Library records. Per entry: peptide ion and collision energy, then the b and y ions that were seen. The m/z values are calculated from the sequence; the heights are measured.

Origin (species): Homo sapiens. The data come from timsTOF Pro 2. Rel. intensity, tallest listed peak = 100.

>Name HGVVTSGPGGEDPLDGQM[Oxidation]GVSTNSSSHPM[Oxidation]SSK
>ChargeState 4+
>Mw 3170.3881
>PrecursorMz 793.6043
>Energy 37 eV
m/e	height	ion
393.224	67	b4
425.214	80	b10 2+
494.272	52	b5
565.265	43	y5
581.304	63	b6
595.775	68	b13 2+
633.275	58	y12 2+
638.326	72	b7
652.318	56	b14 2+
702.324	38	y6
711.320	100	y14 2+
784.838	71	y15 2+
792.400	67	b9
849.421	52	b10
876.388	50	y8
877.378	78	y17 2+
978.464	43	b11
1039.959	58	y20 2+
1093.491	37	b12
1097.473	77	y21 2+
1161.994	41	y22 2+
1265.543	28	y12
1303.628	44	b14
$$$$

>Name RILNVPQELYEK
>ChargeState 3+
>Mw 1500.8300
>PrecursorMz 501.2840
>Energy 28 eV
m/e	height	ion
249.163	9	b4 2+
276.155	7	y2
298.698	1	b5 2+
383.277	13	b3
405.206	14	y6 2+
439.219	13	y3
453.732	18	y7 2+
497.319	100	b4
532.317	8	b9 2+
552.303	9	y4
596.388	96	b5
681.345	15	y5
809.404	16	y6
821.499	15	b7
906.457	47	y7
950.542	3	b8
$$$$

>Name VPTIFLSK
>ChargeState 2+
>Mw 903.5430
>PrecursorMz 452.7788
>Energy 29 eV
m/e	height	ion
234.145	31	y2
347.229	14	y3
411.260	37	b4
494.297	80	y4
607.381	33	y5
708.429	100	y6
805.482	75	y7
$$$$

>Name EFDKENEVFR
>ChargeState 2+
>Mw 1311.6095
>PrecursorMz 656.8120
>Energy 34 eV
m/e	height	ion
392.145	51	b3
421.256	8	y3
550.298	99	y4
649.283	100	b5
664.341	67	y5
793.384	63	y6
892.368	88	b7
921.479	8	y7
1036.506	70	y8
$$$$

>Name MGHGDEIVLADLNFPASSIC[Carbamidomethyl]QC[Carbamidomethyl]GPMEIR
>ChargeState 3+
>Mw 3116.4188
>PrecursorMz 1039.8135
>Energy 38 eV
m/e	height	ion
288.203	53	y2
417.246	51	y3
575.744	57	y9 2+
702.360	42	y6
756.861	84	b14 2+
803.363	91	y14 2+
805.388	53	b15 2+
839.372	95	b8
862.391	37	y7
927.938	69	b18 2+
933.918	50	y16 2+
984.480	100	b19 2+
990.450	58	y8
$$$$

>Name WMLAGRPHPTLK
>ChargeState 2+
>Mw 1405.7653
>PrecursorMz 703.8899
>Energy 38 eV
m/e	height	ion
260.197	57	y2
458.297	75	y4
692.409	70	y6
715.371	78	b6
905.532	83	y8
949.482	43	b8
976.569	12	y9
1089.653	39	y10
1220.693	100	y11
$$$$

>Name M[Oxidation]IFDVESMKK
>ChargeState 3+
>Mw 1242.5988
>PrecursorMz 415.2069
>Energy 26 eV
m/e	height	ion
261.127	39	b2
275.208	51	y2
311.665	12	y5 2+
406.248	57	y3
493.280	52	y4
523.222	52	b4
622.291	50	b5
622.323	100	y5
721.391	48	y6
836.418	52	y7
$$$$

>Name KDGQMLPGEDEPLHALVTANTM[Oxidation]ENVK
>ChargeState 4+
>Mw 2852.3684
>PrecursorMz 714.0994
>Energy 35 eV
m/e	height	ion
337.171	32	b6 2+
429.209	17	b4
489.267	29	y4
560.250	37	b5
561.777	30	y10 2+
618.319	36	y11 2+
636.302	40	y5
673.334	100	b6
737.350	47	y6
809.880	30	b15 2+
827.435	24	y15 2+
851.393	24	y7
866.422	32	b16 2+
915.956	26	b17 2+
922.430	22	y8
949.470	27	y17 2+
966.480	29	b18 2+
1001.999	38	b19 2+
1013.991	30	y18 2+
1042.502	27	y19 2+
1059.020	16	b20 2+
1091.028	36	y20 2+
1297.573	12	b12
$$$$

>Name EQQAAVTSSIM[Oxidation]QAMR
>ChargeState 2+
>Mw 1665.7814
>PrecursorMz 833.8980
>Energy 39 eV
m/e	height	ion
306.159	39	y2
377.197	53	y3
386.167	98	b3
457.204	78	b4
505.255	37	y4
528.241	90	b5
627.310	70	b6
652.291	100	y5
728.357	60	b7
765.375	63	y6
815.389	57	b8
852.407	69	y7
939.439	39	y8
1040.486	84	y9
1139.555	63	y10
1210.592	68	y11
1281.629	64	y12
1409.688	19	y13
1492.677	42	b14
$$$$

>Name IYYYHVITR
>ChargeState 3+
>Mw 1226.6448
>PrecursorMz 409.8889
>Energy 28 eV
m/e	height	ion
276.167	11	y2
313.193	22	y5 2+
370.674	10	b5 2+
389.251	31	y3
394.724	21	y6 2+
420.208	6	b6 2+
440.218	7	b3
476.256	16	y7 2+
488.319	100	y4
557.788	10	y8 2+
625.378	73	y5
788.441	33	y6
951.505	26	y7
952.493	8	b7
$$$$

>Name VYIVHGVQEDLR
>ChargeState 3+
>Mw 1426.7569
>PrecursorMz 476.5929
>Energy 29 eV
m/e	height	ion
288.203	34	y2
403.230	17	y3
477.244	69	y8 2+
526.778	69	y9 2+
532.273	55	y4
583.320	60	y10 2+
660.331	20	y5
664.852	100	y11 2+
669.372	28	b6
759.400	27	y6
768.440	22	b7
816.421	38	y7
953.480	42	y8
1052.548	36	y9
$$$$

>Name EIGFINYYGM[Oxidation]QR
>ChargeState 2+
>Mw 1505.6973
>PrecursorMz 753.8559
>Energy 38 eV
m/e	height	ion
300.155	73	b3
303.178	26	y2
447.224	40	b4
507.234	57	y4
560.308	64	b5
670.298	70	y5
674.351	69	b6
833.361	56	y6
947.404	100	y7
1060.488	30	y8
1207.556	49	y9
1264.578	56	y10
$$$$

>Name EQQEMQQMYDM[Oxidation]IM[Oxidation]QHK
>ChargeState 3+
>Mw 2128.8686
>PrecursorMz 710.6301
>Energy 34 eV
m/e	height	ion
410.196	48	y6 2+
515.210	24	b4
559.266	28	y4
614.762	48	y9 2+
646.250	25	b5
678.791	23	y10 2+
742.820	3	y11 2+
808.340	100	y12 2+
819.385	27	y6
872.862	44	y13 2+
934.412	36	y7
$$$$

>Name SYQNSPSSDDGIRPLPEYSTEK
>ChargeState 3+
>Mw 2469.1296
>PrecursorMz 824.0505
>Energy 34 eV
m/e	height	ion
379.161	56	b3
580.236	37	b5
695.372	100	y12 2+
945.958	68	y17 2+
966.380	50	b9
989.474	29	y18 2+
1046.495	52	y19 2+
1047.474	67	b19 2+
1138.428	11	b11
$$$$